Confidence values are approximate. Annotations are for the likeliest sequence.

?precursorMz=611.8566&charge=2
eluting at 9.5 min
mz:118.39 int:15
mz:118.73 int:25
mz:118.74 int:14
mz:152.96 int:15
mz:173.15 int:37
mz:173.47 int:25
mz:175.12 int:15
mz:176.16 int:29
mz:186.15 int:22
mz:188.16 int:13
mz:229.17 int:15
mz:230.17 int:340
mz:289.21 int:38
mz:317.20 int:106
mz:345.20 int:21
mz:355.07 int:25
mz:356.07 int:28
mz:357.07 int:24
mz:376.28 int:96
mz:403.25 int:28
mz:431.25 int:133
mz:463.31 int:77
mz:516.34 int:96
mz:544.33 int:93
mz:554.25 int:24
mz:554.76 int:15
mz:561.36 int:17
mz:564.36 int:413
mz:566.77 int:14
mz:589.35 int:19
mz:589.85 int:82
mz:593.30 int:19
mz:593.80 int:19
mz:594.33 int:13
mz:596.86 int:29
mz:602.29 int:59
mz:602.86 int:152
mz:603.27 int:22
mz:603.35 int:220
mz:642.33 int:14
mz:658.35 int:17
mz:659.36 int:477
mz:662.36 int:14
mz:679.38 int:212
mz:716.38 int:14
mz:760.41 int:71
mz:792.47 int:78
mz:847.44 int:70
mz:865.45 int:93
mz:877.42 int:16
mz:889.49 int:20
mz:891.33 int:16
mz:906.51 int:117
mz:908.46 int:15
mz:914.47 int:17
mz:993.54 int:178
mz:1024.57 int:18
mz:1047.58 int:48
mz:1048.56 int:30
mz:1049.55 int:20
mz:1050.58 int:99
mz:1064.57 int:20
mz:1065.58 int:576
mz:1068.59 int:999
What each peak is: cleaved tag 230.17, a1 289.21, b1 317.20, y1 376.28, a2 403.25, b2 431.25, y2 463.31, a3 516.34, b3 544.33, y3 564.36, b4-NH3 642.33, b4 659.36, y4-NH3 662.36, y4 679.38, b5 760.41, y5 792.47, b6 847.44, y6-NH3 889.49, y6 906.51
Candidate: [TMT6plex]-SNIDTSK[TMT6plex]
Estimated confidence: firm
Other possibilities: none found
Mods: a TMT 6/10/11-plex tag on the N-terminus and a TMT 6/10/11-plex tag on K7
Order not shown by the fragments: none

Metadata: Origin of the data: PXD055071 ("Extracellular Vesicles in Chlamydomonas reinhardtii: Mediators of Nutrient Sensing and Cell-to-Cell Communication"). The sample was obtained from Chlamydomonas reinhardtii. Sample conditions: material: extracellular vesicles from culture medium. The sample was digested using trypsin. Tandem mass spectra were obtained on Orbitrap Fusion by means of HCD fragmentation.